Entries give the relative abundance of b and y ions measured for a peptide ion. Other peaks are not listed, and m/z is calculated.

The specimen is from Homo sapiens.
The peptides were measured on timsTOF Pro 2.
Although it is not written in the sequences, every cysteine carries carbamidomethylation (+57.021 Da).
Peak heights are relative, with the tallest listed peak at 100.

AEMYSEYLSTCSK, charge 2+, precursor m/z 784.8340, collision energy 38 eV
(201.087,36%) <b2>;
(332.127,97%) <b3>;
(394.175,40%) <y3>;
(495.191,40%) <b4>;
(495.223,29%) <y4>;
(582.255,100%) <y5>;
(695.339,11%) <y6>;
(711.265,18%) <b6>;
(858.403,22%) <y7>;
(874.329,29%) <b7>;
(987.413,22%) <b8>;
(987.445,31%) <y8>;
(1074.445,17%) <b9>;
(1074.477,52%) <y9>;
(1237.541,17%) <y10>;
(1368.581,49%) <y11>

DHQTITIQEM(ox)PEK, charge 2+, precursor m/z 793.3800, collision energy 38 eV
(482.199,49%) <b4>;
(520.244,77%) <y4>;
(595.283,64%) <b5>;
(696.331,100%) <b6>;
(777.345,80%) <y6>;
(890.429,65%) <y7>

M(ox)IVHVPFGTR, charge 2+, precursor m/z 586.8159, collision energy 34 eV
(261.127,47%) <b2>;
(360.195,37%) <b3>;
(480.257,32%) <y4>;
(497.254,36%) <b4>;
(577.309,100%) <y5>;
(596.323,30%) <b5>;
(676.378,46%) <y6>;
(693.375,23%) <b6>;
(813.437,28%) <y7>;
(912.505,30%) <y8>

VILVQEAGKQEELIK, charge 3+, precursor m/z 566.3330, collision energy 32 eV
(213.160,34%) <b2>;
(326.244,17%) <b3>;
(444.263,39%) <y7²⁺>;
(472.774,52%) <y8²⁺>;
(502.324,36%) <y4>;
(508.293,28%) <y9²⁺>;
(631.366,41%) <y5>;
(636.843,25%) <y11²⁺>;
(686.378,56%) <y12²⁺>;
(742.920,100%) <y13²⁺>;
(759.425,25%) <y6>;
(799.462,27%) <y14²⁺>;
(887.520,44%) <y7>;
(944.541,40%) <y8>;
(1015.578,34%) <y9>;
(1144.621,23%) <y10>

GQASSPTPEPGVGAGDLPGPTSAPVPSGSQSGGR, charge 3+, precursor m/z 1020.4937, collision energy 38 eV
(431.188,44%) <b5>;
(504.252,30%) <y5>;
(514.760,100%) <y11²⁺>;
(629.289,54%) <b7>;
(648.306,85%) <y7>;
(726.342,98%) <b8>;
(769.882,55%) <y17²⁺>;
(832.391,73%) <y9>;
(855.384,23%) <b9>;
(1028.512,10%) <y11>;
(1216.096,62%) <y27²⁺>;
(1538.756,58%) <y17>

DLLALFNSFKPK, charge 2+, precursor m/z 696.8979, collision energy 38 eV
(229.118,64%) <b2>;
(244.166,38%) <y2>;
(342.202,20%) <b3>;
(372.261,38%) <y3>;
(413.239,38%) <b4>;
(519.329,30%) <y4>;
(526.324,42%) <b5>;
(606.361,47%) <y5>;
(673.392,21%) <b6>;
(720.404,40%) <y6>;
(867.472,100%) <y7>;
(874.467,22%) <b8>;
(980.556,7%) <y8>;
(1051.594,38%) <y9>;
(1149.630,28%) <b10>;
(1164.678,30%) <y10>

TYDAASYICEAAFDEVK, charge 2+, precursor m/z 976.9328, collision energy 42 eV
(380.145,100%) <b3>;
(451.182,93%) <b4>;
(490.251,59%) <y4>;
(522.219,68%) <b5>;
(609.251,62%) <b6>;
(637.319,65%) <y5>;
(708.356,37%) <y6>;
(772.315,85%) <b7>;
(779.393,74%) <y7>;
(885.399,58%) <b8>;
(908.436,44%) <y8>;
(1045.430,8%) <b9>;
(1068.467,59%) <y9>;
(1181.551,21%) <y10>;
(1344.614,52%) <y11>;
(1431.646,32%) <y12>;
(1463.615,13%) <b13>;
(1688.747,36%) <y15>

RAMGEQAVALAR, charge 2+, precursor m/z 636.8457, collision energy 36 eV
(430.277,95%) <y4>;
(529.346,56%) <y5>;
(545.250,63%) <b5>;
(600.383,52%) <y6>;
(673.309,99%) <b6>;
(728.441,78%) <y7>;
(744.346,85%) <b7>;
(843.414,100%) <b8>;
(857.484,70%) <y8>;
(914.451,95%) <b9>;
(914.505,45%) <y9>;
(1027.535,34%) <b10>;
(1045.546,91%) <y10>;
(1098.572,66%) <b11>;
(1116.583,59%) <y11>